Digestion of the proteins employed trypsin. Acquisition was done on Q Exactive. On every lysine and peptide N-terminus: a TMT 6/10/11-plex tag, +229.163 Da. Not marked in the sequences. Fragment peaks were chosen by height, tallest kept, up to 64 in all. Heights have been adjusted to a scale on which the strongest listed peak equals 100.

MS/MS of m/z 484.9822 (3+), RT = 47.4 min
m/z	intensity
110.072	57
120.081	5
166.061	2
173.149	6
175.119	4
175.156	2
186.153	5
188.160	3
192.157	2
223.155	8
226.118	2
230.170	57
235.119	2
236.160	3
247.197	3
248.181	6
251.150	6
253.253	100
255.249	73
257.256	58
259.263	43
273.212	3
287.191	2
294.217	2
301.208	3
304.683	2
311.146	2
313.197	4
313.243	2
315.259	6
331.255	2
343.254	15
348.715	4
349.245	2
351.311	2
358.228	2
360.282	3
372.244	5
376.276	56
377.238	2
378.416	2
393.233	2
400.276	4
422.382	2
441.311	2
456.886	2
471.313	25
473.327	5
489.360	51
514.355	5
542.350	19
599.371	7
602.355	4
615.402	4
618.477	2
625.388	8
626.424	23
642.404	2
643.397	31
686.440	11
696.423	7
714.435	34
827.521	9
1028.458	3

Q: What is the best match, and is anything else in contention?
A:
1) LQATALHLK (firm, 99%)

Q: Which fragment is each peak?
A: 110.072 = imm(H), 223.155 = internal LH-CO, 230.170 = cleaved tag, 251.150 = internal LH, 315.259 = a1, 343.254 = b1, 376.276 = y1, 471.313 = b2, 489.360 = y2, 514.355 = a3, 542.350 = b3, 615.402 = a4, 625.388 = b4-H2O, 626.424 = y3, 643.397 = b4, 686.440 = a5, 696.423 = b5-H2O, 714.435 = b5, 827.521 = b6

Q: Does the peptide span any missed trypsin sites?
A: The peptide contains none.

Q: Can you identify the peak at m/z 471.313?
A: The peak at m/z 471.313 is b2: the first 2 residues (LQ), charge 1+.

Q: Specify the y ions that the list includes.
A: y1, y2 and y3.